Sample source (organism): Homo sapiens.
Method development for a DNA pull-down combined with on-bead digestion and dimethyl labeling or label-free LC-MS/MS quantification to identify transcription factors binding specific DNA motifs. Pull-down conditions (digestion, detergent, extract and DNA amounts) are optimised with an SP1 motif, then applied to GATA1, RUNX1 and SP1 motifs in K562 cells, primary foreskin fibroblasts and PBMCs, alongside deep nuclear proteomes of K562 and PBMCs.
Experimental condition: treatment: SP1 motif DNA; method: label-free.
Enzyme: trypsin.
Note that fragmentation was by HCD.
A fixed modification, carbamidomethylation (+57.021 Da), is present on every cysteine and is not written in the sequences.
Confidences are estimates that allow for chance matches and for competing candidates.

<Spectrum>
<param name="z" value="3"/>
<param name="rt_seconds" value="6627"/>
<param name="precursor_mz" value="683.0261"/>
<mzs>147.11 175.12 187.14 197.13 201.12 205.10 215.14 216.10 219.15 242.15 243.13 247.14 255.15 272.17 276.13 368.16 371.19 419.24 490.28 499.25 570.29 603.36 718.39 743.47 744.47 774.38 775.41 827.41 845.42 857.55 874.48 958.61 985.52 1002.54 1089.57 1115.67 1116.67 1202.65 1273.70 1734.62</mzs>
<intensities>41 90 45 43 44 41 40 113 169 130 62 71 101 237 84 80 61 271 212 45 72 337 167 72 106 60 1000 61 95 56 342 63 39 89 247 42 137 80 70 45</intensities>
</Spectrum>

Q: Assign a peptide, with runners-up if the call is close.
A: GALEGAAGFALSQVGDLAFPR
Match confidence: almost certain
Alternative assignments: n/a

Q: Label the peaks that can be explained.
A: {"y(1)": 175.12, "LS internal": 201.12, "GF internal": 205.10, "LE-CO internal": 215.14, "SQ internal": 216.10, "b(3)": 242.15, "LE internal": 243.13, "y(2)-NH3": 255.15, "y(2)": 272.17, "AGF internal": 276.13, "b(4)": 371.19, "y(3)": 419.24, "y(4)": 490.28, "b(6)": 499.25, "b(7)": 570.29, "y(5)": 603.36, "y(6)": 718.39, "b(9)": 774.38, "y(7)": 775.41, "b(10)-H2O": 827.41, "b(10)": 845.42, "y(8)": 874.48, "y(9)-NH3": 985.52, "y(9)": 1002.54, "y(10)": 1089.57, "y(11)": 1202.65, "y(12)": 1273.70}

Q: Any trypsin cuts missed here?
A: None were missed.

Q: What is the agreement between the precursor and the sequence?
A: We calculate m/z 683.0251, so the error is +1.5 ppm.